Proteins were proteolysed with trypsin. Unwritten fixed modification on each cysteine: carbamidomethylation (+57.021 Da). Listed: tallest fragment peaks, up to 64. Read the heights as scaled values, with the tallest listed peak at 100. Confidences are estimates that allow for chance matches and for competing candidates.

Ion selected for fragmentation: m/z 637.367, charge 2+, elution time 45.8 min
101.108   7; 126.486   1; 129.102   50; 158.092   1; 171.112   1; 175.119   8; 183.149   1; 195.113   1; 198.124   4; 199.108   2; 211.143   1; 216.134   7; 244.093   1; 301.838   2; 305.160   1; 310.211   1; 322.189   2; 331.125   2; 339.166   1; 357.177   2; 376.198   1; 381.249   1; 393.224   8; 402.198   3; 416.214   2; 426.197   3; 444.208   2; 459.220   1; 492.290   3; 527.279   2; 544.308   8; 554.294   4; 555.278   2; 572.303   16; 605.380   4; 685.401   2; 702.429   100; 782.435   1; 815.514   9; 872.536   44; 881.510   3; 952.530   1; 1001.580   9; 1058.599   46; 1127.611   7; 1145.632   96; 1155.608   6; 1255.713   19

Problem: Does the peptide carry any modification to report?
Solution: No, nothing to report.

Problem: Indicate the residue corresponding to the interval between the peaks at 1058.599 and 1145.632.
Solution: The two peaks differ by 87.033; this matches serine (S), residue mass 87.032.

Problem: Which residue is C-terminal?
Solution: Residue: arginine (R).

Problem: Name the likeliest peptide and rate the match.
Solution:
1. KSGEGLPLVAFR | 99%

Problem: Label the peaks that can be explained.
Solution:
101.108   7 [a1]; 126.486   1 [none]; 129.102   50 [none]; 158.092   1 [y1-NH3]; 171.112   1 [internal GL]; 175.119   8 [y1]; 183.149   1 [internal LP-CO]; 195.113   1 [none]; 198.124   4 [b2-H2O]; 199.108   2 [b2-NH3]; 211.143   1 [internal LP]; 216.134   7 [b2]; 244.093   1 [internal GEG]; 301.838   2 [none]; 305.160   1 [y2-NH3]; 310.211   1 [internal PLV]; 322.189   2 [y2]; 331.125   2 [internal SGEG]; 339.166   1 [none]; 357.177   2 [internal GEGL]; 376.198   1 [y3-NH3]; 381.249   1 [internal GLPL]; 393.224   8 [y3]; 402.198   3 [b4]; 416.214   2 [none]; 426.197   3 [none]; 444.208   2 [none]; 459.220   1 [b5]; 492.290   3 [y4]; 527.279   2 [none]; 544.308   8 [a6]; 554.294   4 [b6-H2O]; 555.278   2 [b6-NH3]; 572.303   16 [b6]; 605.380   4 [y5]; 685.401   2 [y6-NH3]; 702.429   100 [y6]; 782.435   1 [b8]; 815.514   9 [y7]; 872.536   44 [y8]; 881.510   3 [b9]; 952.530   1 [none]; 1001.580   9 [y9]; 1058.599   46 [y10]; 1127.611   7 [y11-H2O]; 1145.632   96 [y11]; 1155.608   6 [none]; 1255.713   19 [none]

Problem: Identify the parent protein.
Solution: Glutamate decarboxylase (SMACR_12755, A0A8S8ZNC3), residues 393 to 404.

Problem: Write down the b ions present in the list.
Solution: b2, b4, b5, b6, b8 and b9.

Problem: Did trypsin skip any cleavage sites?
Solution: 1: after K1.